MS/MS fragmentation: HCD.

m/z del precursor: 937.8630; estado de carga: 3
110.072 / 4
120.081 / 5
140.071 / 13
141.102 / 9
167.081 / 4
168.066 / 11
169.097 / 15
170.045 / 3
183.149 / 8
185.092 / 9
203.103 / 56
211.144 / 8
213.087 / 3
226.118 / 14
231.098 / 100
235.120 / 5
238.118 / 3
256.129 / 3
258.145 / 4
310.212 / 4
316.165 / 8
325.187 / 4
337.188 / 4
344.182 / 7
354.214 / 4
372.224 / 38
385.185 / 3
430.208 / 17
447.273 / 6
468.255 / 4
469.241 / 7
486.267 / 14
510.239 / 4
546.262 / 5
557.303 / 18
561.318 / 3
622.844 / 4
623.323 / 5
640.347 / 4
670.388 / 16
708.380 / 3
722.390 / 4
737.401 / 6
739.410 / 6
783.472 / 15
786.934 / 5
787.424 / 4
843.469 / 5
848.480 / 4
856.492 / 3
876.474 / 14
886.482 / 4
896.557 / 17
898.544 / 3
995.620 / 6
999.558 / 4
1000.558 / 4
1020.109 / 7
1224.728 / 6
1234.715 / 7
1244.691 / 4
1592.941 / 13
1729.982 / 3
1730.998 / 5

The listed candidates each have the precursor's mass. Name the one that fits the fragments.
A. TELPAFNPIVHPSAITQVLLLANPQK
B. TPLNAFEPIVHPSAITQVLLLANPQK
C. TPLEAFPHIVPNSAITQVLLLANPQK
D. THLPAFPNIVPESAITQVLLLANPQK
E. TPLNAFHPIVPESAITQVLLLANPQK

The answer is A.

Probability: 99%
What each peak is: 231.098 [b2], 203.103 [a2], 372.224 [y3], 557.303 [y5], 430.208 [internal PAFN], 896.557 [y8], 670.388 [y6], 783.472 [y7], 169.097 [internal PA], 226.118 [internal PQ], 486.267 [y4], 1592.941 [y15], 185.092 [internal PS], 141.102 [internal PA-CO], 316.165 [internal PAF], 183.149 [internal LP-CO], 211.144 [internal LP], 469.241 [y4-NH3], 1020.109 [y19++], 1234.715 [y23++], 344.182 [b3], 1224.728 [y11], 447.273 [internal PIVH], 995.620 [y9], 235.120 [internal HP], 1730.998 [y16 13C], 120.081 [immonium F], 258.145 [y2-NH3], 110.072 [immonium H], 167.081 [internal PS-H2O], 354.214 [y3-H2O], 310.212 [internal PIV], 325.187 [internal NPI], 640.347 [internal PAFNPI], 468.255 [y4-H2O], 1729.982 [y16], 213.087 [b2-H2O], 856.492 [y16-H2O++], 256.129 [internal PSA], 238.118 [internal PSA-H2O]